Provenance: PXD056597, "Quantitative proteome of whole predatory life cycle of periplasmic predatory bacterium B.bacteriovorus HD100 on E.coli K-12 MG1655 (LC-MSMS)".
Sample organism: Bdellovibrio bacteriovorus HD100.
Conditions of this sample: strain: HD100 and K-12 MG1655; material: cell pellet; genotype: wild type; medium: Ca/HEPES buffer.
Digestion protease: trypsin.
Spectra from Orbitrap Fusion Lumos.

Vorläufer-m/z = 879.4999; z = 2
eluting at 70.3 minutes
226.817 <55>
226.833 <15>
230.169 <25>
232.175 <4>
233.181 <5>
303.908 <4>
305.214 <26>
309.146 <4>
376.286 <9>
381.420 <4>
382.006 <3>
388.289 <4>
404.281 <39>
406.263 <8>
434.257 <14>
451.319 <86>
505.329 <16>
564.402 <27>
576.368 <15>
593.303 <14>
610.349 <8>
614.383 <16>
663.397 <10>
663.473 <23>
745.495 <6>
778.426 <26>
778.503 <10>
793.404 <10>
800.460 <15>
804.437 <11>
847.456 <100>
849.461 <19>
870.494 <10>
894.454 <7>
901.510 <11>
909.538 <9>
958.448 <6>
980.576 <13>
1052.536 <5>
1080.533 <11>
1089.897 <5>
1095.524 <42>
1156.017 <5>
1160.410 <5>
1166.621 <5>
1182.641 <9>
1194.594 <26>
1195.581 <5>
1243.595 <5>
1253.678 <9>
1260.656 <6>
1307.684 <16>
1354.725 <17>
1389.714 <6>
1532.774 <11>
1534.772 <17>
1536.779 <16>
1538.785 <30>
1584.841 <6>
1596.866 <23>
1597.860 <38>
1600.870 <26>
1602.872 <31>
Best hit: (tmtpro)-VTASDAMDVIK(tmtpro)
Match confidence: 99%
Next best: none
Modified residues: a TMTpro tag on the N-terminus and a TMTpro tag on K11 | Formula: C64[13C]14H134N14[15N]4O24S | Theoretical neutral mass: 1756.9890 Da | Precursor error: -2.1 ppm | Matched intensity: 43% | Protein match: 2-hydroxymuconic semialdehyde dehydrogenase (Bd0581, Q6MQ98) | Location: 34-44 | Observed mass: 1756.985 Da
Ion assignments: 451.32 y1 | 1095.52 b8 | 404.28 b1 | 564.40 y2 | 1194.59 b9 | 778.43 b5 | 305.21 intact tag | 663.47 y3 | 849.46 b6 | 1354.73 y10 | 505.33 b2 | 1307.68 b10 | 576.37 b3 | 980.58 y6 | 663.40 b4 | 870.49 p-H2O++ | 778.50 y4 | 1182.64 y8 | 376.29 a1 | 1253.68 y9 | 909.54 y5